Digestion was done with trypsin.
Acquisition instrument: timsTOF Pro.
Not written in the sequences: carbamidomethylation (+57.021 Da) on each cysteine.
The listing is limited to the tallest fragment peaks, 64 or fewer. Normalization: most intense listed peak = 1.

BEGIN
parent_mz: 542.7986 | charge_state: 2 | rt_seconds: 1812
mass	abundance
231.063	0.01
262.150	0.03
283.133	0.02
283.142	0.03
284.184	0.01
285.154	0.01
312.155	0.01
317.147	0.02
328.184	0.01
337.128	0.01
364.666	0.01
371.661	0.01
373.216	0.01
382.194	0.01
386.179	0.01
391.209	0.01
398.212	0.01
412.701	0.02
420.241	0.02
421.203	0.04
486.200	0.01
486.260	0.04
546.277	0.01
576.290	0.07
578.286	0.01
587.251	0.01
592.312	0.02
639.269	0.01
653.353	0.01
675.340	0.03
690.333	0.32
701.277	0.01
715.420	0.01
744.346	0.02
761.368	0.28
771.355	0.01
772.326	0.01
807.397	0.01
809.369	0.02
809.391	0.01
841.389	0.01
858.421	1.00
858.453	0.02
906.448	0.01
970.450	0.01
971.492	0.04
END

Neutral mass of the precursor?
1083.583 Da, the result of (m/z minus 1.00728) times 2.

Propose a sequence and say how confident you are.
* LLPANWQSR | 99%

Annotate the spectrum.
ion	m/z
y2	262.150
y4	576.290
y5	690.333
y6	761.368
y7	858.421
y8	971.492
y8^2	486.260
y6-NH3	744.346
y7-NH3	841.389
y7-NH3^2	421.203
internal-PAN	283.142

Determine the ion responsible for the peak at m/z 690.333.
At m/z 690.333: y5, corresponding to the last 5 residues (NWQSR), charge 1+.